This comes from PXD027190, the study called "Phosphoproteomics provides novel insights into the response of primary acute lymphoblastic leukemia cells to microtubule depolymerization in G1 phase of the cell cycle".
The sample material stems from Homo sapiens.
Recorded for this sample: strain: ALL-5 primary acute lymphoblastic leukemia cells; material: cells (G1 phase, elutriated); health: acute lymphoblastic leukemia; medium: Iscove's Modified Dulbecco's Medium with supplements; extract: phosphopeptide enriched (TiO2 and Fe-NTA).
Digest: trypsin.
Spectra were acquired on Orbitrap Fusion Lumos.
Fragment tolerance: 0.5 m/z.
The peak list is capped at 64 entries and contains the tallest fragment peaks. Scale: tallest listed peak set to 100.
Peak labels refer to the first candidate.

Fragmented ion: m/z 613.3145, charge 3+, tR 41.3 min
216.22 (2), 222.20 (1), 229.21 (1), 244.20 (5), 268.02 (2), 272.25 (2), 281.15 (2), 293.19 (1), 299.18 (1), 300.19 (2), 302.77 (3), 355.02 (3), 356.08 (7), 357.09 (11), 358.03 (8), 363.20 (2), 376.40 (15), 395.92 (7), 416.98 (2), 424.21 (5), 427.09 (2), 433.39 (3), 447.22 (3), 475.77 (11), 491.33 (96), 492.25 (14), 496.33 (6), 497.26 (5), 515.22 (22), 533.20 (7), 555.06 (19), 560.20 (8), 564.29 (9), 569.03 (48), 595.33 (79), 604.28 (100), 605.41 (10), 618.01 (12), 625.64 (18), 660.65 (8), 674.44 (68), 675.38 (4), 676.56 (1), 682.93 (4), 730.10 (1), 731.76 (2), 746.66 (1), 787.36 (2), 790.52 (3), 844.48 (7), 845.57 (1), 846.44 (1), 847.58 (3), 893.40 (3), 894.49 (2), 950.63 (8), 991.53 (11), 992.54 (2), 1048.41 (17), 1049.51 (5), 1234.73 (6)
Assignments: y1+ 376.40; y2+ 491.33; y3+ 604.28; y3++ 302.77; y4+ 790.52; y4++ 395.92; y5+ 847.58; y5++ 424.21; y8++ 555.06; b5+ 787.36; b6+ 844.48; b7+ 991.53; b7++ 496.33; b8+ 1048.41; b9+ 1234.73; b9++ 618.01; b10++ 674.44; b7-H3PO4+ 893.40; b7-H3PO4++ 447.22; b8-H3PO4+ 950.63; b8-H3PO4++ 475.77; b9-H3PO4++ 569.03; b10-H3PO4++ 625.64; b11-H3PO4++ 682.93; y2+ M+1 492.25; y3+ M+1 605.41; b6+ M+1 845.57; b7-H3PO4+ M+1 894.49; b7+ M+1 992.54; b8+ M+1 1049.51
Interpretation: [TMT6plex]-SVS[Phospho]FGGFGWIDK[TMT6plex]
Assignment confidence: more likely than not
Could also be: [TMT6plex]-S[Phospho]VSFGGFGWIDK[TMT6plex] [less likely]
Species: Homo sapiens; Measured neutral mass: 1836.922 Da